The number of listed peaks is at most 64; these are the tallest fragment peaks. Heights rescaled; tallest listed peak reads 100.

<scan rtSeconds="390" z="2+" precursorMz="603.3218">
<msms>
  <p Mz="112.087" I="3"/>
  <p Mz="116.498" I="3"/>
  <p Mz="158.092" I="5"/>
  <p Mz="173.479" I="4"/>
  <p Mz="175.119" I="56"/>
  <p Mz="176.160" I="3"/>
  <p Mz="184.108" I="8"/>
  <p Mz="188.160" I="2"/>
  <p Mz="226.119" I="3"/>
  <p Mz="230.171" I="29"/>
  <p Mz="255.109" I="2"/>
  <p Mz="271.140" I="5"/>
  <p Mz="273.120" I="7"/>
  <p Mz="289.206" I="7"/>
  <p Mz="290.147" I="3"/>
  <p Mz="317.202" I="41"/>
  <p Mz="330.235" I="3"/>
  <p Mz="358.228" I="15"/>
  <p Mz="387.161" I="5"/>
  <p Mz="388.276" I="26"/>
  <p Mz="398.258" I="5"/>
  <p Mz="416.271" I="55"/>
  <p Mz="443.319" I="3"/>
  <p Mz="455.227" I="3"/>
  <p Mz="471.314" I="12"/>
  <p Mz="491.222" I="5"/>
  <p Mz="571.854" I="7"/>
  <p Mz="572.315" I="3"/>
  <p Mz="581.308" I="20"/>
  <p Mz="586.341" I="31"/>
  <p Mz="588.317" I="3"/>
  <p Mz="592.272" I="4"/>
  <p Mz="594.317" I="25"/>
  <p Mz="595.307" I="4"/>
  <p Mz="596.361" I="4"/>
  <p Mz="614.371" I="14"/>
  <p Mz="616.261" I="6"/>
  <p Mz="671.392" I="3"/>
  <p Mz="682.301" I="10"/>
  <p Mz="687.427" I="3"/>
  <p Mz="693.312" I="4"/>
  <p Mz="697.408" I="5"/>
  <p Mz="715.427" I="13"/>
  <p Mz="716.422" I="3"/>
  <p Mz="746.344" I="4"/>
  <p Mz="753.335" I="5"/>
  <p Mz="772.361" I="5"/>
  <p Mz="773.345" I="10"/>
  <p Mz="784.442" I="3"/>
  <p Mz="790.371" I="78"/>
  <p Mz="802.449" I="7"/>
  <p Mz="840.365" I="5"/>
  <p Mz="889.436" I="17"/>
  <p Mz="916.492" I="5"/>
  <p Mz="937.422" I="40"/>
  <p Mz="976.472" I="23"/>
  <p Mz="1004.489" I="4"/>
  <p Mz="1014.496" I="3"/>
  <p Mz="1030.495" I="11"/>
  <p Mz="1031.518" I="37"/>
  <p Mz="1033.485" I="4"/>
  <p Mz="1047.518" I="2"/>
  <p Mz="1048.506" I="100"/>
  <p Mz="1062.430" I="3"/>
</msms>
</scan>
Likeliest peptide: (tmt)-SVPTTSNDR (99%)
Modified residues: a TMT 6/10/11-plex tag on the N-terminus
Elemental formula: C46[13C]4H85N14[15N]O19
Theoretical neutral mass: 1204.6251 Da
Precursor mass error: +3.3 ppm
Explained intensity: 58%
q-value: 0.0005
Taxon: Chlamydomonas reinhardtii
Measured neutral mass: 1204.629 Da
Annotated peaks:
mz,ion
790.37,y7
175.12,y1
416.27,b2
317.20,b1
1031.52,b8
230.17,intact tag
388.28,a2
594.32,parent-H2O++
889.44,y8
614.37,b4
715.43,b5
773.35,y7-NH3
273.12,y2-NH3
289.21,a1
802.45,b6
616.26,int PTTSND
916.49,b7
697.41,b5-H2O
387.16,y3-NH3
158.09,y1-NH3
491.22,y4
398.26,b2-H2O
772.36,y7-H2O
592.27,y5
596.36,b4-H2O
693.31,y6
784.44,b6-H2O
687.43,a5
1014.50,b8-NH3
112.09,imm. R-NH3
290.15,y2

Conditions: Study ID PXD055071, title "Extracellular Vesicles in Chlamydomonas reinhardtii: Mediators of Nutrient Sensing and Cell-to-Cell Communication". The sample was prepared from Chlamydomonas reinhardtii. The sample: material: extracellular vesicles from culture medium. Peptides were generated by digestion with trypsin. MS instrument: Orbitrap Fusion | fragmentation: HCD.